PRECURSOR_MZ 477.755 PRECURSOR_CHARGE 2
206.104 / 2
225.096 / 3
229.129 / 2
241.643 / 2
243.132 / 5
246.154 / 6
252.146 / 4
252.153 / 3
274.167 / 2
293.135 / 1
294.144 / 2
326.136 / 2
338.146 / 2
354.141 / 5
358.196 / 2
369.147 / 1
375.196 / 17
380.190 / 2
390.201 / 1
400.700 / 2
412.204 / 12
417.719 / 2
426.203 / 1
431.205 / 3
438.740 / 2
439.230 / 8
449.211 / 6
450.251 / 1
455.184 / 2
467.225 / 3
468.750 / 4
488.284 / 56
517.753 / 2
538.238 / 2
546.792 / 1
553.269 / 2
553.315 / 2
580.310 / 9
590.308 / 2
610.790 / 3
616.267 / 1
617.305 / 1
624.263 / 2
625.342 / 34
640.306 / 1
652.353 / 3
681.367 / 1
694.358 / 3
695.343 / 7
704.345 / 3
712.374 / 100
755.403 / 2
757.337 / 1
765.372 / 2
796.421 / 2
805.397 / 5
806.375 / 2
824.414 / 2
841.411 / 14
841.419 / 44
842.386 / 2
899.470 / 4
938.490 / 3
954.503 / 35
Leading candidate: LESHLEAR
Posterior probability: 99%
PTMs: none
Chemical formula: C40H67N13O14
Intensity explained: 78%
Backbone bonds with an ion: 6 of 7
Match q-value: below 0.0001
Precursor neutral mass: 953.495 Da
Residues the ladder does not order: A7-R8
Peak assignments: y2 at 246.15 | y3 at 375.20 | y4 at 488.28 | y5 at 625.34 | y6 at 712.37 | y7 at 841.42 | b2 at 243.13 | b4 at 467.23 | b5 at 580.31 | y2-NH3 at 229.13 | y6-H2O at 694.36 | y6-NH3 at 695.34 | y7-H2O^2 at 412.20 | b4-H2O at 449.21 | a4 at 439.23 | p-H2O^2 at 468.75 | p at 954.50 | internal SH at 225.10 | internal ESH at 354.14 | internal HLE at 380.19

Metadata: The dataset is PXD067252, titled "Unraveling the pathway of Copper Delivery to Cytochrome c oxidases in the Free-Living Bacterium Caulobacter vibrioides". Sampled organism(s): Caulobacter vibrioides NA1000. The sample: strain: NA1000; material: whole cells. The protease used was trypsin. Source instrument: timsTOF Pro.